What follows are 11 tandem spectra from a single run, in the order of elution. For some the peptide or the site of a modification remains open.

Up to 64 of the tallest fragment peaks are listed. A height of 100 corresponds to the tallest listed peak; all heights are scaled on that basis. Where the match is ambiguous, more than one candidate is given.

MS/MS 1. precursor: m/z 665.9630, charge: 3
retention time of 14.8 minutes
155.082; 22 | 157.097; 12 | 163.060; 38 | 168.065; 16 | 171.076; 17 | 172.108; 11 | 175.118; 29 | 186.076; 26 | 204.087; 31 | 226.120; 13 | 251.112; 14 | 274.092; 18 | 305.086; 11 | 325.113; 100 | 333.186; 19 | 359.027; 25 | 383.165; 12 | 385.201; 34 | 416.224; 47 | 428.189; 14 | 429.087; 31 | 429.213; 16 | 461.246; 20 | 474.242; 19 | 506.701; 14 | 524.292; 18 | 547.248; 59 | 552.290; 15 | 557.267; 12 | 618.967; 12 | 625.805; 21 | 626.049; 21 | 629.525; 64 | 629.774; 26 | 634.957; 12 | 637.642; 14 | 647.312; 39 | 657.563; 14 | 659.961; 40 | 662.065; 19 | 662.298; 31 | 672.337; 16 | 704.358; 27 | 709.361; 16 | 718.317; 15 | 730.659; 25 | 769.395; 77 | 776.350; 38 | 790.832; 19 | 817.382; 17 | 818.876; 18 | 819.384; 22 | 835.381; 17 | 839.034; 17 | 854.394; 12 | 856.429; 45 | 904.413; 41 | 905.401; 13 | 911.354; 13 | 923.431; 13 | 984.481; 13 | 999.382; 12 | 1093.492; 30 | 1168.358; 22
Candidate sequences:
* AQHN(deam)DSEQTQSPQQPGSR, likely
* AQ(deam)HNDSEQTQSPQQPGSR, unlikely
* AQHNDSEQ(deam)TQSPQQPGSR, unlikely
These differ only in where the modification sits.
Fragment assignments (best match):
* 769.395 = y_7
* 416.224 = y_4
* 856.429 = y_8
* 659.961 = precursor-H2O^3+
* 385.201 = y_7^2+
* 175.118 = y_1
* 790.832 = b_14^2+
* 672.337 = y_6
* 506.701 = b_9^2+
* 911.354 = b_8
* 984.481 = y_9
* 172.108 = a_2

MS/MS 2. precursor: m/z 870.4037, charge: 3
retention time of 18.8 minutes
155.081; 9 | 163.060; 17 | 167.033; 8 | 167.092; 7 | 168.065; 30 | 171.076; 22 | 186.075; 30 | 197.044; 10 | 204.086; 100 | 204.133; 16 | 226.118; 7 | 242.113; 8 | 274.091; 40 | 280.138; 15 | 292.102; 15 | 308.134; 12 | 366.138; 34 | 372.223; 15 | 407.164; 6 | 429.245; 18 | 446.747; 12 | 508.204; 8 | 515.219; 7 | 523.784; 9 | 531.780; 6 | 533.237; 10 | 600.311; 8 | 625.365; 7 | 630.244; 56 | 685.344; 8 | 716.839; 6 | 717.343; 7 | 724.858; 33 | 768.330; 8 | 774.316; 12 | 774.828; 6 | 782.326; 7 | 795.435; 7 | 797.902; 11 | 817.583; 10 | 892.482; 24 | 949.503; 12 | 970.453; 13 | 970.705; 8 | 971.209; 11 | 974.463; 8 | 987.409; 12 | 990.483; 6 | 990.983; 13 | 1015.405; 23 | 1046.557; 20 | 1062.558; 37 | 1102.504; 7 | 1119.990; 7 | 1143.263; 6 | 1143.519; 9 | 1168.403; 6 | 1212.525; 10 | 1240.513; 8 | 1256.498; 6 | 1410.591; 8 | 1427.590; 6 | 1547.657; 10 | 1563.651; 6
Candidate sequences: unknown

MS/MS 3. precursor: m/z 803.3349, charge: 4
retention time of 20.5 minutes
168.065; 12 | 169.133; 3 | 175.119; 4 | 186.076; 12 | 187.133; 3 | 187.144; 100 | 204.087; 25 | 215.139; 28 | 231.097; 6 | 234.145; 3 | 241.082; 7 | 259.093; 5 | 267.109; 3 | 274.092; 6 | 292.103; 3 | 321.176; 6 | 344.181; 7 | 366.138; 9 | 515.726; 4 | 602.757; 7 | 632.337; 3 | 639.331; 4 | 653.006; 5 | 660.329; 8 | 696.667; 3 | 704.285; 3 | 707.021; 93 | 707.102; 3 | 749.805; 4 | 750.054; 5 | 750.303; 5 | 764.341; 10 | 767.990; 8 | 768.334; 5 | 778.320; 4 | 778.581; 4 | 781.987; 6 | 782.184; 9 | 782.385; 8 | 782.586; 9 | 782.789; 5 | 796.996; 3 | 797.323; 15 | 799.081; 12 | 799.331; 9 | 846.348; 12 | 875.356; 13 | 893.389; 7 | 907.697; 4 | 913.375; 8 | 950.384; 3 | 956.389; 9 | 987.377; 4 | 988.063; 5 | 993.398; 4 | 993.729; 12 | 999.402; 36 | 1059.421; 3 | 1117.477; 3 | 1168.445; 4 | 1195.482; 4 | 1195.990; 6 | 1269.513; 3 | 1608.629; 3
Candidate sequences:
* TIEENSFGSQTHEAASN(deam)SDSSHEGQEESSK, likely
Fragment assignments:
* 187.144 = a_2
* 999.402 = y_28^3+
* 215.139 = b_2
* 797.323 = y_23^3+
* 875.356 = y_25^3+
* 846.348 = y_24^3+
* 799.081 = precursor-NH3^4+
* 764.341 = y_7
* 799.331 = precursor-NH3^4+ 13C
* 956.389 = y_27^3+
* 913.375 = y_26^3+
* 344.181 = b_3
* 893.389 = y_8
* 602.757 = y_11^2+
* 241.082 = int. EE-H2O
* 1195.990 = y_23^2+ 13C
* 231.097 = int. EE-CO
* 321.176 = y_3
* 259.093 = int. EE
* 750.054 = y_28^4+ 13C
* 750.303 = y_28^4+ 13C2
* 749.805 = y_28^4+
* 515.726 = y_9^2+
* 778.320 = y_22^3+
* 1195.482 = y_23^2+
* 1117.477 = y_10
* 234.145 = y_2
* 267.109 = int. HE
* 1059.421 = y_20^2+
* 1608.629 = y_15

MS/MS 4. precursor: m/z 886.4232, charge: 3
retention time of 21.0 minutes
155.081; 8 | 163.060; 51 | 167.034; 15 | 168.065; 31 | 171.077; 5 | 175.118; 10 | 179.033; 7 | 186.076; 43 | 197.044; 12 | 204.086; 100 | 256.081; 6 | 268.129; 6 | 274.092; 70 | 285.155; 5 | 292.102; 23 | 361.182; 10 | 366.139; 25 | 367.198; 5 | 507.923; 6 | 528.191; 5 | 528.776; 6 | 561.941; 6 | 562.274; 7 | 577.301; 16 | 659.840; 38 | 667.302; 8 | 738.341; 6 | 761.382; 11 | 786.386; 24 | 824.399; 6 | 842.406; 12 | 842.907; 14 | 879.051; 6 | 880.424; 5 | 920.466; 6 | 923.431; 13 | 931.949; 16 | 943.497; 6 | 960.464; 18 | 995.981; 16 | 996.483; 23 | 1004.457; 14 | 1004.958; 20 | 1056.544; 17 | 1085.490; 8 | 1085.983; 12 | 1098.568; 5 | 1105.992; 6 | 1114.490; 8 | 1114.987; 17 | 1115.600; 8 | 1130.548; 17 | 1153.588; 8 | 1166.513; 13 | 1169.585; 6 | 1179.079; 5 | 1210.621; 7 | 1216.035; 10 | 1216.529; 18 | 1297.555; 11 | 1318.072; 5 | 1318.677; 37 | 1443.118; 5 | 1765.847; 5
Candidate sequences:
* GEGGPP(ox)GVAGPP(ox)GGSGP(ox)AGPP(ox)GP(ox)QGVKGER, unlikely
* GEGGPP(ox)GVAGP(ox)P(ox)GGSGPAGPP(ox)GP(ox)QGVKGER, unlikely
These differ only in where the modification sits.
Fragment assignments (best match):
* 996.483 = y_22^2+ 13C
* 960.464 = y_21^2+
* 1056.544 = y_10
* 1130.548 = y_25^2+
* 995.981 = y_22^2+
* 577.301 = y_11^2+
* 931.949 = y_20^2+
* 923.431 = y_20-NH3^2+
* 175.118 = y_1
* 361.182 = y_3
* 1153.588 = y_11
* 667.302 = b_8
* 1210.621 = y_12
* 943.497 = y_9
* 268.129 = int. GPP(ox)
* 738.341 = b_9
* 528.776 = y_10^2+
* 824.399 = y_28^3+
* 880.424 = precursor-H2O^3+
* 285.155 = int. QGV
* 1765.847 = y_19
* 367.198 = int. PP(ox)GV
* 1179.079 = y_26^2+

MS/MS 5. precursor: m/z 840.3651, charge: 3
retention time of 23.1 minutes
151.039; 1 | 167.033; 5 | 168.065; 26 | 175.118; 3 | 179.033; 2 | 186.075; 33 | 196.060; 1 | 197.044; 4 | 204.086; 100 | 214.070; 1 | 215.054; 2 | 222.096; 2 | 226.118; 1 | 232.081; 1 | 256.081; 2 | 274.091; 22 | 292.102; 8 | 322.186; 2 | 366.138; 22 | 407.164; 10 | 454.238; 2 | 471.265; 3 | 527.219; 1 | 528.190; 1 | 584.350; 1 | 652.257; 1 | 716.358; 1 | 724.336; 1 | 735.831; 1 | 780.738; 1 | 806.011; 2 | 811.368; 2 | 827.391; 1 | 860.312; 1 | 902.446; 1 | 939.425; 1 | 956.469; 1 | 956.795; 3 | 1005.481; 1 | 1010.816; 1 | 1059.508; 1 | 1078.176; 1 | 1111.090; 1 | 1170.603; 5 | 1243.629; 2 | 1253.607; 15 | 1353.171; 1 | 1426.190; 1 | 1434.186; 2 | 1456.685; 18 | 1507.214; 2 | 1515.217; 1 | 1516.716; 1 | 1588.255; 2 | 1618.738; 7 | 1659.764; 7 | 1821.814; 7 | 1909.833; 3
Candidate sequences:
* NSPGSGQNYSGPPSSYQSSQGGYGR, possible
Fragment assignments:
* 175.118 = y_1
* 811.368 = y_8
* 735.831 = y_14^2+
* 724.336 = y_7
* 939.425 = y_9

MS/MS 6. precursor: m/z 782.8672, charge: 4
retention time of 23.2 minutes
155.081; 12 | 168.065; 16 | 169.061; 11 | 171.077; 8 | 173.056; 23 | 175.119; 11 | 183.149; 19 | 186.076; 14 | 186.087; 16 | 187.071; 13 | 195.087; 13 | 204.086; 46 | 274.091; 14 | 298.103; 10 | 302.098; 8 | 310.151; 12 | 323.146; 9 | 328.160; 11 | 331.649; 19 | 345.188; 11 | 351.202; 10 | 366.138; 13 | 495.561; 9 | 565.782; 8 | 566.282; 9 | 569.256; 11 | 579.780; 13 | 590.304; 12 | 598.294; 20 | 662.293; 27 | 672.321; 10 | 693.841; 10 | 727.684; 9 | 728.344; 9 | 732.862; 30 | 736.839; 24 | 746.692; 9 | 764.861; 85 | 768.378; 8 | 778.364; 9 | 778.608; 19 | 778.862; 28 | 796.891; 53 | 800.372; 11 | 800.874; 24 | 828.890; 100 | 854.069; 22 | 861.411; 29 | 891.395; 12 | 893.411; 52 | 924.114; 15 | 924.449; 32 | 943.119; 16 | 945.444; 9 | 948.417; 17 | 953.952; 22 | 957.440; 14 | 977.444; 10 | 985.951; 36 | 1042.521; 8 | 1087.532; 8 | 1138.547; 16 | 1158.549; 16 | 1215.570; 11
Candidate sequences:
* GDEGPIGHQGPIGQEGAP(ox)GRP(ox)GSP(ox)GLP(ox)GM(ox)P(ox)GR, likely
Fragment assignments:
* 828.890 = y_17^2+
* 764.861 = y_15^2+
* 796.891 = y_17-CH4SO^2+
* 893.411 = y_18^2+
* 985.951 = y_20^2+
* 924.449 = y_28^3+ 13C
* 732.862 = y_15-CH4SO^2+
* 861.411 = y_18-CH4SO^2+
* 778.862 = precursor-NH3^4+ 13C
* 662.293 = y_6
* 736.839 = b_15^2+
* 800.874 = b_17^2+
* 173.056 = b_2
* 854.069 = y_26^3+
* 953.952 = y_20-CH4SO^2+
* 598.294 = y_6-CH4SO
* 331.649 = y_6^2+
* 778.608 = precursor-NH3^4+
* 948.417 = b_10
* 1158.549 = b_12
* 943.119 = y_29^3+
* 186.087 = int. QG
* 1138.547 = y_12-CH4SO
* 924.114 = y_28^3+
* 957.440 = y_19^2+
* 187.071 = int. EG
* 579.780 = b_12^2+
* 195.087 = int. GH
* 590.304 = int. PIGHQG
* 155.081 = int. GP
* 891.395 = b_9
* 175.119 = y_1
* 800.372 = y_16^2+
* 169.061 = int. EG-H2O
* 569.256 = b_6
* 345.188 = y_3
* 328.160 = y_3-NH3
* 1215.570 = b_13
* 672.321 = b_14^2+
* 977.444 = y_20-NH3^2+
* 323.146 = int. GHQ
* 746.692 = y_23^3+
* 945.444 = y_9
* 727.684 = y_22^3+
* 778.364 = precursor-H2O^4+
* 171.077 = int. P(ox)G
* 302.098 = b_3
* 768.378 = y_16-CH4SO^2+

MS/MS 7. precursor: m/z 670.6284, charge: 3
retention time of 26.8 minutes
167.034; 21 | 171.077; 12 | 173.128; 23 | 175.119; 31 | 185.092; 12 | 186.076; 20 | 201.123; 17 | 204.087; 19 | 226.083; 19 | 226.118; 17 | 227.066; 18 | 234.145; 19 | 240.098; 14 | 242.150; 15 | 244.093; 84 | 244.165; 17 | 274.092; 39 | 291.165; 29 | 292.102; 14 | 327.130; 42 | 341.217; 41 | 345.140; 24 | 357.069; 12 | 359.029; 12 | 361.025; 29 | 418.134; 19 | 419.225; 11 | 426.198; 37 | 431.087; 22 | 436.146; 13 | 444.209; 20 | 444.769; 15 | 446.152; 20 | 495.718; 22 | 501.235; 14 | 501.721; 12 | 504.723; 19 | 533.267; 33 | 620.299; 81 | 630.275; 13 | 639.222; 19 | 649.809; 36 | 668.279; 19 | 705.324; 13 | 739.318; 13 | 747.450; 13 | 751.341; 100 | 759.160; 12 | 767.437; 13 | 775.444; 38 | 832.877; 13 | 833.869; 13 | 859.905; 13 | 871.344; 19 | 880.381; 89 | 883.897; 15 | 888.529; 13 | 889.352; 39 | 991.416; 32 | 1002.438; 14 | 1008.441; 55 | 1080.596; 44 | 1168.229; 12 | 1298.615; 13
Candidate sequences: unidentified

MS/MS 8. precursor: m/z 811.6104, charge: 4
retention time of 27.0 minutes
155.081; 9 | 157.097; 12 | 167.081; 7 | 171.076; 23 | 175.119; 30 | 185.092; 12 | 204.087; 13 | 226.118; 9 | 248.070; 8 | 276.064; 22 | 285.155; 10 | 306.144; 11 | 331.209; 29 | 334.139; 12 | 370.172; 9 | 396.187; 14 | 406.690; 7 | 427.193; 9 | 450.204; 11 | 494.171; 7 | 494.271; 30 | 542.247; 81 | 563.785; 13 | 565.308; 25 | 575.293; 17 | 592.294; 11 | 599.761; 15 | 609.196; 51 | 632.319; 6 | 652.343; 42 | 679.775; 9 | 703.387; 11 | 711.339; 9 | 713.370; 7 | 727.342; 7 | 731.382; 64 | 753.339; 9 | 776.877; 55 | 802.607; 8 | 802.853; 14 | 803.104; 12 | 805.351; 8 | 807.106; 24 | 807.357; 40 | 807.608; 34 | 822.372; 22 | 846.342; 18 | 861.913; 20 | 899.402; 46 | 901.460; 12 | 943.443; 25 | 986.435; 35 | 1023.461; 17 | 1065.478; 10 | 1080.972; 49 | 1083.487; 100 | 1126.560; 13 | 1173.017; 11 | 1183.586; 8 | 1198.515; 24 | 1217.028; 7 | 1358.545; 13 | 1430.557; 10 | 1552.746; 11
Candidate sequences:
* GPP(ox)GHLGVP(ox)GPQGPSGQP(ox)GYC(cam)DPSSC(cam)SAYGVR, likely
* GP(ox)PGHLGVP(ox)GPQGPSGQP(ox)GYC(cam)DPSSC(cam)SAYGVR, unlikely
These differ only in where the modification sits.
Fragment assignments (best match):
* 1083.487 = y_10
* 542.247 = y_10^2+
* 731.382 = b_8
* 776.877 = b_17^2+
* 609.196 = int. P(ox)GYC(cam)D
* 1080.972 = b_22^2+
* 899.402 = y_8
* 652.343 = y_6
* 807.357 = precursor-NH3^4+
* 986.435 = y_9
* 807.608 = precursor-NH3^4+ 13C
* 494.271 = y_4
* 175.119 = y_1
* 331.209 = y_3
* 943.443 = b_20^2+
* 565.308 = y_5
* 807.106 = precursor-H2O^4+
* 1198.515 = y_11
* 171.076 = int. P(ox)G
* 276.064 = int. C(cam)D
* 861.913 = b_19^2+
* 846.342 = y_15^2+
* 575.293 = b_6
* 1023.461 = b_21^2+
* 599.761 = y_11^2+
* 396.187 = int. P(ox)GPQ
* 563.785 = b_12^2+
* 1358.545 = y_12
* 1126.560 = b_12
* 157.097 = int. GV
* 185.092 = int. PS
* 334.139 = int. P(ox)GY
* 901.460 = b_10
* 1173.017 = b_24^2+
* 703.387 = a_8
* 592.294 = b_13^2+
* 450.204 = y_8^2+
* 1552.746 = b_17
* 1065.478 = y_10-H2O
* 370.172 = int. QGPS
* 679.775 = y_12^2+
* 155.081 = b_2
* 226.118 = int. PQ
* 248.070 = int. SC(cam)
* 1183.586 = b_13
* 713.370 = b_8-H2O
* 494.171 = int. P(ox)GYC(cam)
* 167.081 = int. PS-H2O
* 406.690 = y_7^2+
* 632.319 = b_7

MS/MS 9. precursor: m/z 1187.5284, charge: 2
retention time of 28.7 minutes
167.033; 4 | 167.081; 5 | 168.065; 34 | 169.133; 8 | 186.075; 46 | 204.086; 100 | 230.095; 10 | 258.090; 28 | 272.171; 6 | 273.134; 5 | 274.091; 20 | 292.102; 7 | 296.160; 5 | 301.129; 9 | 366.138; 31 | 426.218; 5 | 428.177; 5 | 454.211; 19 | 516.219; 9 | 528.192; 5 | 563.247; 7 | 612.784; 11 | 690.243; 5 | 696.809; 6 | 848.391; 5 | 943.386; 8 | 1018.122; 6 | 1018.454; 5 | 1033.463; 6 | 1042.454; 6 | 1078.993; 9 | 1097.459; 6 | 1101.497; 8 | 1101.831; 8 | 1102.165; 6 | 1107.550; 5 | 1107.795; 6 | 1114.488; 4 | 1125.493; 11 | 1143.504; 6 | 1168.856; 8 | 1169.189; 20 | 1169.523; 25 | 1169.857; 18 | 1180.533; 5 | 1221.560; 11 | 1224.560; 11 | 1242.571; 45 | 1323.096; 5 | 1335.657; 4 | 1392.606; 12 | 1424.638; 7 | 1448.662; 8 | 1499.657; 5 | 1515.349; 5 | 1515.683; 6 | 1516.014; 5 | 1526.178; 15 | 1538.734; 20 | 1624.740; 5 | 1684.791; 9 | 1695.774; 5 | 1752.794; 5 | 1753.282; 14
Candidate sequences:
* HYTNPSQDVTVPC(cam)PVPST(ph)PPT, possible
* HYTNPSQDVTVPC(cam)PVPS(ph)TPPT, unlikely
These differ only in where the modification sits.
Fragment assignments (best match):
* 1242.571 = b_11
* 454.211 = int. VPC(cam)P
* 1224.560 = b_11-H2O
* 1125.493 = b_10-H2O
* 612.784 = b_11-H2O^2+
* 301.129 = b_2
* 516.219 = b_4
* 943.386 = b_8
* 563.247 = b_10-H2O^2+
* 1143.504 = b_10
* 1042.454 = b_9
* 1499.657 = b_13
* 1695.774 = b_15
* 273.134 = a_2
* 848.391 = b_15^2+
* 428.177 = int. PSQD
* 296.160 = y_3-H2O

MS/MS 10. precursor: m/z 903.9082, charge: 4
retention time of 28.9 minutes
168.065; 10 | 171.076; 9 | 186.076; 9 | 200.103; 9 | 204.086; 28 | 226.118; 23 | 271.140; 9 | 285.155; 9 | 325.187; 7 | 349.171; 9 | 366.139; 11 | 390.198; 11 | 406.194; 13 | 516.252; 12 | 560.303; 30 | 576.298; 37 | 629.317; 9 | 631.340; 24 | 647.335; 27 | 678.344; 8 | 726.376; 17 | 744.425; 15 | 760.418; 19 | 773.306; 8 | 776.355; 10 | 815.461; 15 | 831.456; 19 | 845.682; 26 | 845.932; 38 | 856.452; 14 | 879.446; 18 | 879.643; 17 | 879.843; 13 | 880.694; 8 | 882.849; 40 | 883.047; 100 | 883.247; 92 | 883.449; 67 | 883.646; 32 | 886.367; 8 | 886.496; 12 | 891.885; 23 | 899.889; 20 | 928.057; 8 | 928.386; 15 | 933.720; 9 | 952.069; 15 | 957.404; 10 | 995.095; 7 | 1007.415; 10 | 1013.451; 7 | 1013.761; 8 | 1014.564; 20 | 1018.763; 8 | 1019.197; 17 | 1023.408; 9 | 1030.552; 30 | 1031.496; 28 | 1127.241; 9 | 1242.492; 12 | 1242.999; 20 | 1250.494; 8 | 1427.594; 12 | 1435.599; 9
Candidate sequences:
* GSEGSP(ox)GHPGQP(ox)GPP(ox)GPP(ox)GAP(ox)GP(ox)C(cam)C(cam)GGVGAAAIAGIGGEK, unlikely
* GSEGSP(ox)GHP(ox)GQP(ox)GPP(ox)GPPGAP(ox)GP(ox)C(cam)C(cam)GGVGAAAIAGIGGEK, unlikely
* GSEGSP(ox)GHPGQP(ox)GP(ox)P(ox)GPP(ox)GAP(ox)GPC(cam)C(cam)GGVGAAAIAGIGGEK, unlikely
These differ only in where the modification sits.
Fragment assignments (best match):
* 560.303 = y_6
* 631.340 = y_7
* 891.885 = b_20^2+
* 1014.564 = y_12
* 815.461 = y_9
* 744.425 = y_8
* 886.496 = y_10
* 390.198 = y_4
* 1007.415 = b_11
* 1250.494 = b_27^2+

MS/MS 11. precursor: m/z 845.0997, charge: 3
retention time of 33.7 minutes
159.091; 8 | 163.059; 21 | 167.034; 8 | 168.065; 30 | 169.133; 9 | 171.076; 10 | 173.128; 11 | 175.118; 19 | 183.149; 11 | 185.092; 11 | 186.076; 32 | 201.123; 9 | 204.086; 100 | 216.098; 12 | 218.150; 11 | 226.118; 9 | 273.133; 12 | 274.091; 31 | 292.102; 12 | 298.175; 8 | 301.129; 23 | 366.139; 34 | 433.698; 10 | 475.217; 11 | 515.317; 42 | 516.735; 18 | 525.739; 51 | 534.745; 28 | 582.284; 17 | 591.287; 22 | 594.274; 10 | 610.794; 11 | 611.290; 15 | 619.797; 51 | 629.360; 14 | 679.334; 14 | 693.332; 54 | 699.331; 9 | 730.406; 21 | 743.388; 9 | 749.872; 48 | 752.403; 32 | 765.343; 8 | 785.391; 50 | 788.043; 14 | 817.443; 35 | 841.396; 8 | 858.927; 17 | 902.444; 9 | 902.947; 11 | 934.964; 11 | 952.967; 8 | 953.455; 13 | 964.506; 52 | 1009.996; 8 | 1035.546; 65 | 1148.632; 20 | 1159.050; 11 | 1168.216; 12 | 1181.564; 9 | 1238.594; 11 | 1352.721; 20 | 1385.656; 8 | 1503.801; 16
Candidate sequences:
* HYVGHSQGTTIGFIAFSTNPSLAK, confident
Monoisotopic mass: 2532.2761 Da; Order not fixed by the main ion series: H1-Y2, V3-H5, S6-G8, P20-L22, A23-K24
Fragment assignments:
* 1035.546 = y_10
* 693.332 = b_13^2+
* 964.506 = y_9
* 525.739 = b_10-H2O^2+
* 619.797 = b_12^2+
* 785.391 = b_15^2+
* 749.872 = b_14^2+
* 515.317 = y_5
* 817.443 = y_8
* 534.745 = b_10^2+
* 301.129 = b_2
* 591.287 = b_11^2+
* 730.406 = y_7
* 1352.721 = y_13
* 1148.632 = y_11
* 858.927 = b_16^2+
* 582.284 = b_11-H2O^2+
* 611.290 = b_12-NH3^2+
* 629.360 = y_6
* 273.133 = a_2
* 216.098 = int. SQ
* 185.092 = int. PS
* 218.150 = y_2
* 475.217 = b_9-H2O^2+
* 902.947 = b_17^2+ 13C
* 610.794 = b_12-H2O^2+
* 1238.594 = b_12
* 433.698 = b_8^2+
* 594.274 = b_5
* 1181.564 = b_11
* 201.123 = y_2-NH3
* 902.444 = b_17^2+
* 298.175 = int. PSL
* 1009.996 = b_19^2+
* 952.967 = b_18^2+
* 1385.656 = b_13

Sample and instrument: Cleavage enzyme: trypsin. Fragmentation method: HCD.